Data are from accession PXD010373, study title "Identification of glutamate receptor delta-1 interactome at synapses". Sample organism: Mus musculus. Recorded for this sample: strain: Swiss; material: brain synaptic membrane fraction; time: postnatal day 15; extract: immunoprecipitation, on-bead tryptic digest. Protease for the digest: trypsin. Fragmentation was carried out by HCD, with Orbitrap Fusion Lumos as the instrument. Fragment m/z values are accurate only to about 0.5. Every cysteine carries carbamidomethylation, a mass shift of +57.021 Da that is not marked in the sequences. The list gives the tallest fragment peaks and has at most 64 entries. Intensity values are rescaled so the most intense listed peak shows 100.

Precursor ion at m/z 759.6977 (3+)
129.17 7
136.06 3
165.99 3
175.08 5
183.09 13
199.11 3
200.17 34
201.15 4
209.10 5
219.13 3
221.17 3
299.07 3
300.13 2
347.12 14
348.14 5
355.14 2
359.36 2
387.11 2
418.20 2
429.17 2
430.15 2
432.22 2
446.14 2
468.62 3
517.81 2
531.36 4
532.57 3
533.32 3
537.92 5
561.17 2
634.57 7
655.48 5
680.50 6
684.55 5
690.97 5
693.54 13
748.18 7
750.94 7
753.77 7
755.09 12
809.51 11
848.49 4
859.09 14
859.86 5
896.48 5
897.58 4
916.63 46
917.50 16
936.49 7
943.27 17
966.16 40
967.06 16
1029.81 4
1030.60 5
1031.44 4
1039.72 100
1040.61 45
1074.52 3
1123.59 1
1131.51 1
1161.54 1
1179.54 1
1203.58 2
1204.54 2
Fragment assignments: 175.08 y1+, 531.36 y4+, 848.49 y7+, 680.50 y11++, 809.51 y13++, 859.09 y14++, 916.63 y15++, 966.16 y16++, 1039.72 y17++, 693.54 y17+++, 200.17 b2+, 347.12 b3+, 446.14 b4+, 750.94 b13++, 183.09 b2-NH3+, 429.17 b4-NH3+, 753.77 parent-H2O+++
Potential peptides: {"AQFVDVEEREPEAMDVKER": 0.99}
Molecular formula: C96H153N27O35S | Monoisotopic mass: 2276.0743 Da | Precursor mass error: -1.3 ppm | Share of listed intensity explained: 56% | Bonds covered: 10 of 18 | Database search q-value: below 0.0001 | Measured neutral mass: 2276.071 Da